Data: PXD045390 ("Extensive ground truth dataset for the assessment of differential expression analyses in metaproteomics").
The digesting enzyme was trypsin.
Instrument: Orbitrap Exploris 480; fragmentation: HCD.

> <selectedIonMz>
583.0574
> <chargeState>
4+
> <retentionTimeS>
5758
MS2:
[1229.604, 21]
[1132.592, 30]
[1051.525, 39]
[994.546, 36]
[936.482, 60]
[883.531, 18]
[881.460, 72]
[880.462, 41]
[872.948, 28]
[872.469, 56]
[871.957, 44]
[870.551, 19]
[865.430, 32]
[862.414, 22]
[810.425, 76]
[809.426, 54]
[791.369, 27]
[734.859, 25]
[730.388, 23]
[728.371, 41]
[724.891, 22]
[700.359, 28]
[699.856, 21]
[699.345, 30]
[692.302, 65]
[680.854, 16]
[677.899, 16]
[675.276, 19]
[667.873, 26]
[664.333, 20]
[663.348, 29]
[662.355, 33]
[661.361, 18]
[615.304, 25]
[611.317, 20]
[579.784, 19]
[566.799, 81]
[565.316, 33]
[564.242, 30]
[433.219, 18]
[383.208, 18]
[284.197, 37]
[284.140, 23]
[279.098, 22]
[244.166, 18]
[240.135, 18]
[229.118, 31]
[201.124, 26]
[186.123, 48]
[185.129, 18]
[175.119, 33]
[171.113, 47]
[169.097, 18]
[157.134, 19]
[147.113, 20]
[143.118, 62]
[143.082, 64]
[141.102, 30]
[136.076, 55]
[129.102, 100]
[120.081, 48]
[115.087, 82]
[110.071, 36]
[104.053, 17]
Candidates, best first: {"AATSAGKPWVLDPVAHYATAFR": 0.90}
Modified residues: none
Molecular formula: C108H161N29O29
Calculated mass: 2328.2015 Da
Error: -0.4 ppm
Intensity explained: 35%
Cleavages seen: 10 of 21
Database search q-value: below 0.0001
Observed mass: 2328.200 Da
Fragment ions:
115.087	a2
566.799	y10^2+
143.082	b2
936.482	y8
136.076	immonium Y
120.081	immonium F
871.957	y15^2+
728.371	y6
110.071	immonium H
175.119	y1
565.316	y5
865.430	y7
1132.592	y10
615.304	y11-H2O^2+
730.388	y13^2+
1229.604	y11-H2O
611.317	internal-PWVLD
433.219	y7^2+
383.208	internal-PWV
680.854	y12^2+